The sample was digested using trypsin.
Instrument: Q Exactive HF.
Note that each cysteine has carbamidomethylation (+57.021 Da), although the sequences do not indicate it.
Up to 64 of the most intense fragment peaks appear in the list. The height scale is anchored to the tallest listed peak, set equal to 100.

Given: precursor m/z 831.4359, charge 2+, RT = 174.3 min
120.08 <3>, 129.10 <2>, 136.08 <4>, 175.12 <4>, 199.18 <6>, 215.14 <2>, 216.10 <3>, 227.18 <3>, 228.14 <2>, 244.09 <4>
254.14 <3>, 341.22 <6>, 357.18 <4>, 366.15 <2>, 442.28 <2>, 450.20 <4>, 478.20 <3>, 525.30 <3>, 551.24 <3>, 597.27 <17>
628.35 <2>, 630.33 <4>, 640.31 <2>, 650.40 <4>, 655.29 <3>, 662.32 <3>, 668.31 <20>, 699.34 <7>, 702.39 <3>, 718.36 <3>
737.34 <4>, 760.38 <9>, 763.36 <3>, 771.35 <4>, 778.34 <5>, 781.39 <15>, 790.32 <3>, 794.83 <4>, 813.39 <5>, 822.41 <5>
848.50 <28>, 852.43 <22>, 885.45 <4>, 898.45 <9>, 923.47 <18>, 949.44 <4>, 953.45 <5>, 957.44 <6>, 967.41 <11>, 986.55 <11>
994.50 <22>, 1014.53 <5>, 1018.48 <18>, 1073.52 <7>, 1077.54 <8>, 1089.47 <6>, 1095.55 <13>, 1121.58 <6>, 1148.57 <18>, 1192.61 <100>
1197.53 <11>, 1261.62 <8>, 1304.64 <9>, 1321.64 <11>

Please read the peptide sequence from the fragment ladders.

The precursor at m/z 831.4359 with charge 2+ has a neutral mass of 1660.857 Da.

Starting from water plus a proton (19.018), the y series reads from the C-terminus:
y 450.20: +431.18 = a gap of unknown composition
y 597.27: +147.07 = F
y 668.31: +71.04 = A
y 781.39: +113.08 = L/I
y 852.43: +71.04 = A
y 923.47: +71.04 = A
y 994.50: +71.03 = A
y 1095.55: +101.05 = T
y 1192.61: +97.06 = P
y 1321.64: +129.03 = E
What remains between the final y ion and the whole peptide (MH+)? 340.22 = a gap of unknown composition

b series from the N-terminal end, starting value H+ (1.007):
b2 227.18: +226.17 = a gap consistent with L/I + L/I
b3 341.22: +114.04 = N

These singly charged ions give only part of the sequence: {226.17}NEPTAAALAF{431.18}. Leu and Ile weigh the same, so both are written L.

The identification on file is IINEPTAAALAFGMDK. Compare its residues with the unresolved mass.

Gap 226.17 -> II (226.168)
Gap 431.18 -> GMDK (431.184)
Its calculated mass is 1660.849 Da, and the precursor gives 1660.857.

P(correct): 99%
Assignments: 120.08 is Imm-F | 129.10 is y(1)-H2O | 199.18 is a(2) | 216.10 is int NE-CO | 227.18 is b(2) | 228.14 is int IN | 244.09 is int NE | 341.22 is b(3) | 357.18 is int INE | 450.20 is y(4) | 525.30 is int PTAAAL | 597.27 is y(5) | 668.31 is y(6) | 781.39 is y(7) | 822.41 is prec-H2O^2 | 852.43 is y(8) | 923.47 is y(9) | 994.50 is y(10) | 1077.54 is y(11)-H2O | 1095.55 is y(11) | 1192.61 is y(12) | 1304.64 is y(13)-NH3 | 1321.64 is y(13)